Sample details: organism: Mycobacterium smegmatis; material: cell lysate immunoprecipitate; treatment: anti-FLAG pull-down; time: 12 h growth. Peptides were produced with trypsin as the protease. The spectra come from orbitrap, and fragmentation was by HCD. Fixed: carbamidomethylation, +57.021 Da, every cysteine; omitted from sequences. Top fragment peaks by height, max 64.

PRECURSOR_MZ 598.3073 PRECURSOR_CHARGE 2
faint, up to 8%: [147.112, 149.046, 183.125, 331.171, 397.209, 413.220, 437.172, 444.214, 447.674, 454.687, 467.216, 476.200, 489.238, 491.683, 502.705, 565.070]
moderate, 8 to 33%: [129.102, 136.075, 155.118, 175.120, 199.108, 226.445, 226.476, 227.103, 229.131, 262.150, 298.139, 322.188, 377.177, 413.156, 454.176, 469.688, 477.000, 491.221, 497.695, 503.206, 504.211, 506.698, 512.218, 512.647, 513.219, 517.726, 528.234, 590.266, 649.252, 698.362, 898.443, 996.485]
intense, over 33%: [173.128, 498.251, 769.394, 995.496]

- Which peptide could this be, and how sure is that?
  SLPEAVADHTR
Confidence in the match: 99%

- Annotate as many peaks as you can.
  173.13: a2 | 175.12: y1 | 298.14: PEA internal | 397.21: PEAV internal | 413.22: y3 | 489.24: y9-H2O^2+ | 498.25: b5 | 698.36: y6 | 769.39: y7 | 898.44: y8 | 995.50: y9

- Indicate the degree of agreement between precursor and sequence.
  Expected m/z 598.3069; deviation +0.6 ppm.

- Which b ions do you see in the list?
  b5.

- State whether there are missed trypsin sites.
  Missed cleavages: none.